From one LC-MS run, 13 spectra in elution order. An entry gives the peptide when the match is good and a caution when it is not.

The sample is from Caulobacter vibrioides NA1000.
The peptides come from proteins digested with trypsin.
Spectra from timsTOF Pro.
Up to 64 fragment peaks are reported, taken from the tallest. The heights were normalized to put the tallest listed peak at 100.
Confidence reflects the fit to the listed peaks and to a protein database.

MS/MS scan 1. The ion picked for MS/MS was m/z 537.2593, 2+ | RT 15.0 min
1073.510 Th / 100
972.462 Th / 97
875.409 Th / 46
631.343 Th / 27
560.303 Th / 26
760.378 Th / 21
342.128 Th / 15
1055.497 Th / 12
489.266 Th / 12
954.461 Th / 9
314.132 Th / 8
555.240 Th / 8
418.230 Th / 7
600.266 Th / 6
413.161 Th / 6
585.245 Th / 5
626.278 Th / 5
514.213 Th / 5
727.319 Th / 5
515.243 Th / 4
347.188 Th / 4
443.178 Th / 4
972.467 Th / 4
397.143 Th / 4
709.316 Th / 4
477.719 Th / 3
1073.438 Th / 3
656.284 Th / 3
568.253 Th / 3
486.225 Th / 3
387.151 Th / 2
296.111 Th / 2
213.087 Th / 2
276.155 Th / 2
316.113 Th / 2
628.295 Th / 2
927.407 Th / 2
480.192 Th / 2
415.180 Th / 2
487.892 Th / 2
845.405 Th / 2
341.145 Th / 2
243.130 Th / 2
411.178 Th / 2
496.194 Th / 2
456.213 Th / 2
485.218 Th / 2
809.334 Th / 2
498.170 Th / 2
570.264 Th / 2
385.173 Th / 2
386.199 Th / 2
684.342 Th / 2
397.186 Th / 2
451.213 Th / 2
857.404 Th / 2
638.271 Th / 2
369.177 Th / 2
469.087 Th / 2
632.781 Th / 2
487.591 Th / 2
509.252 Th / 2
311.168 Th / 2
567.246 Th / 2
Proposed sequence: TPDEAAAAAEK [0.99]
Modified residues: none
Precursor neutral mass: 1072.504 Da
Interpreted peaks:
mz,ion
1073.510,prec
972.462,y10
875.409,y9
631.343,y7
560.303,y6
760.378,y8
342.128,internal-PDE
489.266,y5
954.461,y10-H2O
314.132,b3
555.240,internal-PDEAAA
418.230,y4
585.245,b6
514.213,b5
727.319,b8
347.188,y3
443.178,b4
709.316,b8-H2O
656.284,b7
387.151,internal-DEAA
213.087,internal-PD
276.155,y2
316.113,internal-DEA
628.295,a7
927.407,b10
415.180,a4
496.194,b5-H2O
857.404,y9-H2O
638.271,b7-H2O
567.246,b6-H2O

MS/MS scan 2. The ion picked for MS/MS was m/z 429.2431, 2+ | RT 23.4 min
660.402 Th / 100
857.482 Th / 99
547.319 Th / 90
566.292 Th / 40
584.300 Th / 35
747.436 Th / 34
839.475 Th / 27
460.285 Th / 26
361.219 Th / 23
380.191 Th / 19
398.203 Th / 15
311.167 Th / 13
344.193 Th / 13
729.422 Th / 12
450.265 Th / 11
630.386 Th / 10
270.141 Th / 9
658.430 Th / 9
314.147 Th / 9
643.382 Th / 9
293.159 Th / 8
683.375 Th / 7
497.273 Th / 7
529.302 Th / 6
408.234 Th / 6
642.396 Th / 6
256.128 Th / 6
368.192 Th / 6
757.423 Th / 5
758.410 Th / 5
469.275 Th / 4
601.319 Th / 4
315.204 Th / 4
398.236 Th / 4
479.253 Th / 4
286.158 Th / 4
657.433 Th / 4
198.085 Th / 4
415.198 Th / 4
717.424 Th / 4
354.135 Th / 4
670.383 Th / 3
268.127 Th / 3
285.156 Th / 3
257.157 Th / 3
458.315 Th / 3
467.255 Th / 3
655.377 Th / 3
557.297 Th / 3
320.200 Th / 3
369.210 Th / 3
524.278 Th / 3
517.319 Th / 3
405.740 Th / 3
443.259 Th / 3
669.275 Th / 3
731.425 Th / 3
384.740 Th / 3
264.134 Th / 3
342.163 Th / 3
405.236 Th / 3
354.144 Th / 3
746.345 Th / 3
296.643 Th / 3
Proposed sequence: QS[Dehydrated]LSVSVR [0.85]
Modified residues: dehydration on S2
Precursor neutral mass: 856.472 Da
Interpreted peaks:
mz,ion
660.402,y6
857.482,prec
547.319,y5
566.292,b6-H2O
584.300,b6
460.285,y4
361.219,y3
380.191,b4-H2O
398.203,b4
311.167,b3
344.193,y3-NH3
729.422,y7
643.382,y6-NH3
293.159,b3-H2O
683.375,b7
497.273,b5
529.302,y5-H2O
642.396,y6-H2O
469.275,a5
479.253,b5-H2O
198.085,b2
257.157,y2-NH3
655.377,a7
369.210,internal-S[Dehydrated]LSV
443.259,y4-NH3

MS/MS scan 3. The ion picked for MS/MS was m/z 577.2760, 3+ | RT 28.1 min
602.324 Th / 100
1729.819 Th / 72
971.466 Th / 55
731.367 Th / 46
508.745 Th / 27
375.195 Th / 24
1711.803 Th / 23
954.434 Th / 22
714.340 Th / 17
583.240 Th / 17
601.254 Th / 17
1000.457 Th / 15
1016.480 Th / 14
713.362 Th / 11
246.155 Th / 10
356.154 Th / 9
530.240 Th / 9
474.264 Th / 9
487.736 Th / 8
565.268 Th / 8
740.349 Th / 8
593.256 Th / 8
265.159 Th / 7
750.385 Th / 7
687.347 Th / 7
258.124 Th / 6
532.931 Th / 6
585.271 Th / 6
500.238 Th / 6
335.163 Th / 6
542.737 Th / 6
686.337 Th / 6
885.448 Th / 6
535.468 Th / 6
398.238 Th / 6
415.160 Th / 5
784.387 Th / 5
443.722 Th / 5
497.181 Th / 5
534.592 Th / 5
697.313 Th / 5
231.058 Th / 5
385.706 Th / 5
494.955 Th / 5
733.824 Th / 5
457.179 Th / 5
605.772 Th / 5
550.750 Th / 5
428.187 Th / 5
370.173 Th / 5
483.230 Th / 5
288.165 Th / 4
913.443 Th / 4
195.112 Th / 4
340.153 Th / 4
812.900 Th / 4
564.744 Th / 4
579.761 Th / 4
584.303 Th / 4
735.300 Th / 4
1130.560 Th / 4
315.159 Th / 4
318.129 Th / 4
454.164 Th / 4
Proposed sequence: DDKNQIMT[Dehydrated]AEGAVEAR [0.80]
Precursor neutral mass: 1728.806 Da
Interpreted peaks:
mz,ion
602.324,y6
1729.819,prec
731.367,y7
508.745,y10 2+
375.195,y3
714.340,b6
583.240,b5-H2O
601.254,b5
1016.480,y10
713.362,y7-H2O
246.155,y2
474.264,y4
593.256,b11 2+
750.385,y14 2+
500.238,b9 2+
686.337,y13 2+
885.448,y9
415.160,internal-MT[Dehydrated]AE
784.387,y8-H2O
697.313,b6-NH3
231.058,b2
733.824,b14-H2O 2+
564.744,b10 2+

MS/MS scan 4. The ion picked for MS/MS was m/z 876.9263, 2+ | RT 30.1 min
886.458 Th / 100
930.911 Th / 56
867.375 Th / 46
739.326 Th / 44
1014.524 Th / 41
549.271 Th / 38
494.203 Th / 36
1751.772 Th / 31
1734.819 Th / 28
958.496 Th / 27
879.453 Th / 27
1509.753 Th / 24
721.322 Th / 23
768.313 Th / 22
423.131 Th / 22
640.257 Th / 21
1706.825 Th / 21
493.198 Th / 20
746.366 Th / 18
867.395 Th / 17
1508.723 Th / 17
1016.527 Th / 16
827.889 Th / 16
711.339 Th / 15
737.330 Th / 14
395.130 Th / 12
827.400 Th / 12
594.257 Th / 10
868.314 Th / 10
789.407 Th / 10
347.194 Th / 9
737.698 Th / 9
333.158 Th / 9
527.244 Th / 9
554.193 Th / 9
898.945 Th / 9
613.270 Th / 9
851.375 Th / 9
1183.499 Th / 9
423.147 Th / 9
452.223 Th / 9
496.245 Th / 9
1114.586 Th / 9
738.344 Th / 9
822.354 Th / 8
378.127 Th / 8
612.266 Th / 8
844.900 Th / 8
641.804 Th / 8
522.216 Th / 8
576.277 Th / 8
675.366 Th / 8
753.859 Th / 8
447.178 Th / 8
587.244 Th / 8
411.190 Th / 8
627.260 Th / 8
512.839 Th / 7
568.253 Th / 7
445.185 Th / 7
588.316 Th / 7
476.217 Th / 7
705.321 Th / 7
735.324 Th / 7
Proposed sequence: VFN[Deamidated]DYVQPNTQVAEK [0.75]
Precursor neutral mass: 1751.838 Da
Interpreted peaks:
mz,ion
886.458,y8
739.326,b6
1014.524,y9
721.322,b6-H2O
640.257,b5
867.395,b7
711.339,a6
827.400,y14 2+
789.407,y7
347.194,y3
378.127,internal-FN[Deamidated]D
612.266,a5
675.366,y6
753.859,y13 2+

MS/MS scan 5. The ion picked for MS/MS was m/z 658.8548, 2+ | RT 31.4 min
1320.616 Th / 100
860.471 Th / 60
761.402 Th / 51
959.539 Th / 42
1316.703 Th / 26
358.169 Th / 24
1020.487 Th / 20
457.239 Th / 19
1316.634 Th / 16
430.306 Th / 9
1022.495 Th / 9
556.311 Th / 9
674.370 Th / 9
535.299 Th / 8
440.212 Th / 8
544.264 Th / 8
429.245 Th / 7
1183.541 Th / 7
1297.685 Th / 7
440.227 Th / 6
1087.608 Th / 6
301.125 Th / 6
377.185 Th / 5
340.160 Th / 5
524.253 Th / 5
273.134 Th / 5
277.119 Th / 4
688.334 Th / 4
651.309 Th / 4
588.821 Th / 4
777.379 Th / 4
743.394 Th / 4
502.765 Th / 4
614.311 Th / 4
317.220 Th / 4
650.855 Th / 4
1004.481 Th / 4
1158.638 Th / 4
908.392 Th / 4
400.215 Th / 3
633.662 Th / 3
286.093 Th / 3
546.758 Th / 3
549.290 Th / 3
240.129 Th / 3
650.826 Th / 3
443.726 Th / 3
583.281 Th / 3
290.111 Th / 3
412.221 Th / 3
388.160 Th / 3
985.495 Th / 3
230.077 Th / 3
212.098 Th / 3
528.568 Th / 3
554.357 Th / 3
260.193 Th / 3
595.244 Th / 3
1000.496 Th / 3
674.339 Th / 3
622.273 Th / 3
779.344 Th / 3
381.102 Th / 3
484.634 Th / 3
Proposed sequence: TGAQVVSEDIGIK [0.50]; else TGAQVVSEDLGIK [0.50]
The sequence fits with Ile and with Leu.
Precursor neutral mass: 1315.695 Da
Interpreted peaks, assuming the first:
mz,ion
860.471,y8
761.402,y7
959.539,y9
1316.703,prec
358.169,b4
457.239,b5
430.306,y4
556.311,b6
674.370,y6
535.299,y10-H2O 2+
440.212,b5-NH3
429.245,a5
1087.608,y10
340.160,b4-H2O
743.394,y7-H2O
317.220,y3
1158.638,y11
260.193,y2
1000.496,b10

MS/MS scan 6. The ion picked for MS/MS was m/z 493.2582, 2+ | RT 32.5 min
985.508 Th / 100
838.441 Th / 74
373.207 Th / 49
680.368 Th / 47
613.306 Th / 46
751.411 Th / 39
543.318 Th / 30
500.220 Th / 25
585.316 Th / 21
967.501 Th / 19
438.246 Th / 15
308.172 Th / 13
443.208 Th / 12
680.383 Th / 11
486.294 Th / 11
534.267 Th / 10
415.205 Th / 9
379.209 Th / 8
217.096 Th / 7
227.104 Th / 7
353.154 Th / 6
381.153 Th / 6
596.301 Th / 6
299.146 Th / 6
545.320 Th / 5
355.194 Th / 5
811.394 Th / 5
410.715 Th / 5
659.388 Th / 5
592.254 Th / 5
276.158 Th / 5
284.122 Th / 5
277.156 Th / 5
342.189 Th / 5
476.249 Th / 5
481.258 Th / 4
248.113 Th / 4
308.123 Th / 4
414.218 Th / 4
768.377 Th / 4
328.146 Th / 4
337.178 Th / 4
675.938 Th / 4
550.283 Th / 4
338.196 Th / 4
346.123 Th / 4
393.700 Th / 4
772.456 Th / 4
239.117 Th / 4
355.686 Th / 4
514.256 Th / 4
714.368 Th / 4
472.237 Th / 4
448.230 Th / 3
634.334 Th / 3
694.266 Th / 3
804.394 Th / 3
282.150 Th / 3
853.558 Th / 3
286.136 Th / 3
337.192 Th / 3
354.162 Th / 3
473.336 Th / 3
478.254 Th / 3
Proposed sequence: FSAHGLPEK [0.99]
Modified residues: none
Precursor neutral mass: 984.502 Da
Interpreted peaks:
mz,ion
985.508,prec
838.441,y8
373.207,y3
680.368,y6
613.306,b6
751.411,y7
543.318,y5
500.220,b5
585.316,a6
308.172,internal-HGL
443.208,b4
486.294,y4
379.209,internal-AHGL
217.096,b2-H2O
227.104,internal-PE
355.194,y3-H2O
410.715,y8-H2O 2+
276.158,y2
355.686,b7 2+

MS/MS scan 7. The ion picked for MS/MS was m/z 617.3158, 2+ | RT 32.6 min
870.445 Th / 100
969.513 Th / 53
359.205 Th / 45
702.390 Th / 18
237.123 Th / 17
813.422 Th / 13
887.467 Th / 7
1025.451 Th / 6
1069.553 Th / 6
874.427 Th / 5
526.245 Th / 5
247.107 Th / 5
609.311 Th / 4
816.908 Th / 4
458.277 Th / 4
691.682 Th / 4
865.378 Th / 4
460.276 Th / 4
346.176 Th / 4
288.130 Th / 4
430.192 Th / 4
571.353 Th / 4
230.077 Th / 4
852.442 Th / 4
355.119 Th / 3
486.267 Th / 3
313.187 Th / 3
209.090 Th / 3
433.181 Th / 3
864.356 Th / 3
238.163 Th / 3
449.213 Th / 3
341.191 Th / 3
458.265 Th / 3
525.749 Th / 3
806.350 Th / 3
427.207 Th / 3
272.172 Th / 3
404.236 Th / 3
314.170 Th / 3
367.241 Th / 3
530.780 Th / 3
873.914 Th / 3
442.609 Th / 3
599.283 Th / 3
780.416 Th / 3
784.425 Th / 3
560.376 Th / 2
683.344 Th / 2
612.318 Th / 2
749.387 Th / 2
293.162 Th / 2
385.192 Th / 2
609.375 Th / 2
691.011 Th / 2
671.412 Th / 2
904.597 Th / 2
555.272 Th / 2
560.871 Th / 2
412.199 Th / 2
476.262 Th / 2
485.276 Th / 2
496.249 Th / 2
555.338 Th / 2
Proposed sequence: YTVGQ[Ammonia-loss]PFVSPR [0.75]
Precursor neutral mass: 1232.617 Da
Interpreted peaks:
mz,ion
870.445,y8
969.513,y9
359.205,y3
702.390,y6
237.123,a2
813.422,y7
247.107,b2-H2O
458.277,y4
346.176,b3-H2O
852.442,y8-H2O
209.090,internal-Q[Ammonia-loss]P
341.191,y3-H2O
427.207,y8-NH3 2+
272.172,y2
476.262,y9-H2O 2+

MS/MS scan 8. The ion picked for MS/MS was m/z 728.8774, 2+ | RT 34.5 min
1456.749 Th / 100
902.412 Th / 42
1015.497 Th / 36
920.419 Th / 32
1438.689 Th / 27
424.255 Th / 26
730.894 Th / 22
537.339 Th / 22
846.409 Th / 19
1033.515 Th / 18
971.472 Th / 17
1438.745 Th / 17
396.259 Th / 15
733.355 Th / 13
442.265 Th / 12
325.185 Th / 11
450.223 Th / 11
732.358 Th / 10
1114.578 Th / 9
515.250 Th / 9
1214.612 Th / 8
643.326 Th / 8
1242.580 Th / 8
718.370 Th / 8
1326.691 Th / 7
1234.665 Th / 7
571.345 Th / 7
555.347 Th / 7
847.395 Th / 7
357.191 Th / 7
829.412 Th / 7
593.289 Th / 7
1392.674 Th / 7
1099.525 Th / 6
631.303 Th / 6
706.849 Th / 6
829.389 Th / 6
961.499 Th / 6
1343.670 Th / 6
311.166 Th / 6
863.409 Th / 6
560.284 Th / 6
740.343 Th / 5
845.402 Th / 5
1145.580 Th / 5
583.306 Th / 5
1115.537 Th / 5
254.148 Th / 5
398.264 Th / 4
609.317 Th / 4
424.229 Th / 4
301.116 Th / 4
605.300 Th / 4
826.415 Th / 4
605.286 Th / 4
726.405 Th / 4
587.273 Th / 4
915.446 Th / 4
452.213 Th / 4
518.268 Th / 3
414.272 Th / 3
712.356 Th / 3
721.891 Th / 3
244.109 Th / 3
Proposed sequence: unidentified
Precursor neutral mass: 1455.740 Da

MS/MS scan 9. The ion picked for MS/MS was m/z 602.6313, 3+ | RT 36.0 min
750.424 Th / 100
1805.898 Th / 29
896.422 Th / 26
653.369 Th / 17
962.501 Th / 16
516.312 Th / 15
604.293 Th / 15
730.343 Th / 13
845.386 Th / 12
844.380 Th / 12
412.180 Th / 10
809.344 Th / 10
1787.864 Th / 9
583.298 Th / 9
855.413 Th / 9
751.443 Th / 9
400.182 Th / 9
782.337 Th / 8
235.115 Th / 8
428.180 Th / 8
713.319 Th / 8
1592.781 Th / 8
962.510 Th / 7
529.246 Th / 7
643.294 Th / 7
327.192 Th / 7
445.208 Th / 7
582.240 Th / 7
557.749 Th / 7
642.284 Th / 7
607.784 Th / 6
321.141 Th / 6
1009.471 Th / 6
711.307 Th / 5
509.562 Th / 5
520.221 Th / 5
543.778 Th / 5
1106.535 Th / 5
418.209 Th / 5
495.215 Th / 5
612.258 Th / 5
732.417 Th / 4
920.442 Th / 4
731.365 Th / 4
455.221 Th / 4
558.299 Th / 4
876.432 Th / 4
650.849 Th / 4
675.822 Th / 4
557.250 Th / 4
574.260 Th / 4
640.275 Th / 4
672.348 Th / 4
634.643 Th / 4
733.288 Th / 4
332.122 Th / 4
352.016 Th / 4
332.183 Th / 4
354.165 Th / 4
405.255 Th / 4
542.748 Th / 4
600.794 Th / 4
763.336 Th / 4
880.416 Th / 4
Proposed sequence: GE[Dehydrated]YIIDGNPDPHDILR [0.75]; else GEYIID[Dehydrated]GNPDPHDILR [0.05]
Same sequence; the site is what is uncertain.
Precursor neutral mass: 1804.872 Da
Interpreted peaks, assuming the first:
mz,ion
750.424,y6
653.369,y5
962.501,y8
516.312,y4
730.343,b7
845.386,b8 13C
844.380,b8
400.182,internal-IDGN
327.192,y5 2+
445.208,b4
732.417,y6-H2O
558.299,b5
332.122,b3

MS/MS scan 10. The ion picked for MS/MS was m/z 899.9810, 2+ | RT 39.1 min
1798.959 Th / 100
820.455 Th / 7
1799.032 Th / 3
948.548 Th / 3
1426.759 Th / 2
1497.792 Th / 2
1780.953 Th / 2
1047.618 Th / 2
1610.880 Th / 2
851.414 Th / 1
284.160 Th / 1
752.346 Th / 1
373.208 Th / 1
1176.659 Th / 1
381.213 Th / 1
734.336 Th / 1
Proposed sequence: TSLASYEVKPGLTAYAK [0.99]
Modified residues: none
Precursor neutral mass: 1797.947 Da
Interpreted peaks:
mz,ion
1798.959,prec
820.455,y8
948.548,y9
1426.759,y13
1497.792,y14
1047.618,y10
1610.880,y15
851.414,b8
284.160,b3-H2O
752.346,b7
373.208,b4
1176.659,y11
381.213,y3
734.336,b7-H2O

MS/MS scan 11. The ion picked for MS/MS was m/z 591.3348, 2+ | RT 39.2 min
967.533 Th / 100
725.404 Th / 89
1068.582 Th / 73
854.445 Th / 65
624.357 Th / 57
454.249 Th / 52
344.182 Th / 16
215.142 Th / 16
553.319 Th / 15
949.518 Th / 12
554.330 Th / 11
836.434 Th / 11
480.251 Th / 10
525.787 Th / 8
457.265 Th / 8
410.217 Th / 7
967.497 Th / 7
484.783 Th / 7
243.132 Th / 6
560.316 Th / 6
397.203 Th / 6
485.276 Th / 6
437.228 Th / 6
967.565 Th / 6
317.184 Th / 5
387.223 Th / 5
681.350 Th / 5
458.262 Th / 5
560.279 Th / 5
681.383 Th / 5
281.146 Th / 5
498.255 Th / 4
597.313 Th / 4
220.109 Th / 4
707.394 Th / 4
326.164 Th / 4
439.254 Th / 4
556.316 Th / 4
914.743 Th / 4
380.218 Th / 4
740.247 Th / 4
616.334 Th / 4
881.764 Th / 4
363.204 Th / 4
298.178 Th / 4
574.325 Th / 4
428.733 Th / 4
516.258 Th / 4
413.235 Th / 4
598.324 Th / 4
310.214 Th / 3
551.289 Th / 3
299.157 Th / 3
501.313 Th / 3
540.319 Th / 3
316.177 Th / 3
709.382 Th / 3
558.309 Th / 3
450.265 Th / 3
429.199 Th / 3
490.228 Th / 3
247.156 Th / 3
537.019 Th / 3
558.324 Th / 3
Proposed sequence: ITLETAVHAAR [0.99]
Modified residues: none
Precursor neutral mass: 1180.655 Da
Interpreted peaks:
mz,ion
967.533,y9
725.404,y7
1068.582,y10
854.445,y8
624.357,y6
454.249,y4
344.182,internal-TLE
215.142,b2
553.319,y5
949.518,y9-H2O
836.434,y8-H2O
525.787,y10-H2O 2+
457.265,b4
243.132,internal-LE
437.228,y4-NH3
707.394,y7-H2O
439.254,b4-H2O
363.204,y7 2+
310.214,b3-H2O
558.309,b5

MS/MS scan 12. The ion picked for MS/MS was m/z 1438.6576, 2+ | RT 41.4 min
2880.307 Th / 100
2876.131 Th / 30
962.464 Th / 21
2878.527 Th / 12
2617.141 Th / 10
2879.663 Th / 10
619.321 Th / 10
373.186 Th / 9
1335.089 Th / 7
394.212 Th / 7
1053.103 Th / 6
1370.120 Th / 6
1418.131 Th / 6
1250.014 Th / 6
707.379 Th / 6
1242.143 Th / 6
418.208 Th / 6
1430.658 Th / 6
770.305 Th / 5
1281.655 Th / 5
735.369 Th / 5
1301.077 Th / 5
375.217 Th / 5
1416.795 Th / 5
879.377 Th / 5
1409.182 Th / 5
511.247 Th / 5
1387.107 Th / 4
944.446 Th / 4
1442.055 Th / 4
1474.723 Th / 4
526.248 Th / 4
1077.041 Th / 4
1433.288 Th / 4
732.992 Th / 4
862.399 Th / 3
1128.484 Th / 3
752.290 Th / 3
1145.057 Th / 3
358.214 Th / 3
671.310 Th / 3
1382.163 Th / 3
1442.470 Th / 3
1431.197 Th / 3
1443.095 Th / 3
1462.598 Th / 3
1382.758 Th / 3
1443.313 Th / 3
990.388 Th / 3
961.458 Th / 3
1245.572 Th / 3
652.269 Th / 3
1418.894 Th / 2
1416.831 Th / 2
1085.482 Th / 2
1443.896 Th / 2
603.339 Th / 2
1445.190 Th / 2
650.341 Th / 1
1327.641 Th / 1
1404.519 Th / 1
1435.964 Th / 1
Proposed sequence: FKDEVNEVPVGQEC[Carbamidomethyl]GMMFAGFQDIK isolated at M+1 [0.60]
Precursor neutral mass: 2875.301 Da (M+1 peak)
Interpreted peaks:
mz,ion
962.464,b8 13C
373.186,b3-H2O
707.379,y6
375.217,y3
944.446,b8-NH3
862.399,b7
961.458,b8
650.341,y5

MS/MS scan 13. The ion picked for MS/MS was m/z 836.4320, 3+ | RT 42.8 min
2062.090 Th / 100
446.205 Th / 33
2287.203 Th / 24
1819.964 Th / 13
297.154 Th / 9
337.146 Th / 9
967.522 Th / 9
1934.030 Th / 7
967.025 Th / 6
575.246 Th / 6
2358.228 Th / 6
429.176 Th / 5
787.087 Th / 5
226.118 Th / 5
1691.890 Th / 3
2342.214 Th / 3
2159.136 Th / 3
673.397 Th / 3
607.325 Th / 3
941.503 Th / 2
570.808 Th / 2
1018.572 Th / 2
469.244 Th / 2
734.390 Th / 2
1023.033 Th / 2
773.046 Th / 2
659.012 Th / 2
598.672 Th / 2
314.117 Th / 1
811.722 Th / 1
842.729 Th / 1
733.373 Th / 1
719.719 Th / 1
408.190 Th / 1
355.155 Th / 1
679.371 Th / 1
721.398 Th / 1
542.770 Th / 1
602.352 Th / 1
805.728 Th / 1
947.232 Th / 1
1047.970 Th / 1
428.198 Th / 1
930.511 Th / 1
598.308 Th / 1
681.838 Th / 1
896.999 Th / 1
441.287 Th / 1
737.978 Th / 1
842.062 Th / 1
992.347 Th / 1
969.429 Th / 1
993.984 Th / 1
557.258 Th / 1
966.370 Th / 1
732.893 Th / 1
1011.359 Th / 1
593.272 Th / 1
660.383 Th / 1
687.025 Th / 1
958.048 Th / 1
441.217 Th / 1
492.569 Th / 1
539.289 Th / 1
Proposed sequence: LAQGVFAHVRPTLDWQIEPQAM [0.90]
Modified residues: none
Precursor neutral mass: 2506.274 Da
Interpreted peaks:
mz,ion
2062.090,b18
446.205,y4
2287.203,b20
1819.964,b16
297.154,internal-PQA
967.522,b17 2+ 13C
967.025,b17 2+
575.246,y5
2358.228,b21
429.176,y4-NH3
226.118,internal-PQ
1691.890,b15
2159.136,b19
1023.033,b18-NH3 2+
428.198,y4-H2O